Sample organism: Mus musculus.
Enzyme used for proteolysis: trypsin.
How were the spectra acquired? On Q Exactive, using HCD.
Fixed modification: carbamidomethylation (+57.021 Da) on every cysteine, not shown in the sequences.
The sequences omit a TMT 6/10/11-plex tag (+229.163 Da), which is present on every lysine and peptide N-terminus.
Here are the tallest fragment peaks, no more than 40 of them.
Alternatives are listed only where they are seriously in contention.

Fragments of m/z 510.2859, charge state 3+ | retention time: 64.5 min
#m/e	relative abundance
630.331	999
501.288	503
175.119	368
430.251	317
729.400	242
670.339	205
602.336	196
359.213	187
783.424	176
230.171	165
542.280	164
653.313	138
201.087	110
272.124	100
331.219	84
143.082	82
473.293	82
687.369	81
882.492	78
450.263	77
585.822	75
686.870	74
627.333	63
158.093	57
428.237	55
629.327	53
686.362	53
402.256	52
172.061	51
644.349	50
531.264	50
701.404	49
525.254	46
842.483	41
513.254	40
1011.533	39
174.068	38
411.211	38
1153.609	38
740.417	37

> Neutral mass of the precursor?
Computed: 1527.836 Da. Method: (m/z − 1.00728) × 3.

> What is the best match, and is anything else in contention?
  EAAEVLQNNRR	99%

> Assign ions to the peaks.
630.331 b4 | 501.288 b3 | 175.119 y1 | 430.251 b2 | 729.400 b5 | 670.339 y5-17 | 602.336 a4 | 359.213 b1 | 783.424 y6-17 | 230.171 whole tag | 542.280 y4-17 | 201.087 int. AE | 272.124 int. AAE | 331.219 y2 | 143.082 int. AA | 473.293 a3 | 687.369 y5 | 882.492 y7-17 | 450.263 y7^2 | 585.822 y10^2 | 158.093 y1-17 | 428.237 y3-17 | 402.256 a2 | 701.404 a5 | 842.483 b6 | 513.254 int. QNNR | 1011.533 y8-17 | 1153.609 y10-17

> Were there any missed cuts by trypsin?
The peptide has 1, after R10.

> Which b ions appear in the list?
b1, b2, b3, b4, b5 and b6.

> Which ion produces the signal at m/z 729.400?
m/z 729.400 is b5: the first 5 residues (EAAEV), charge 1+.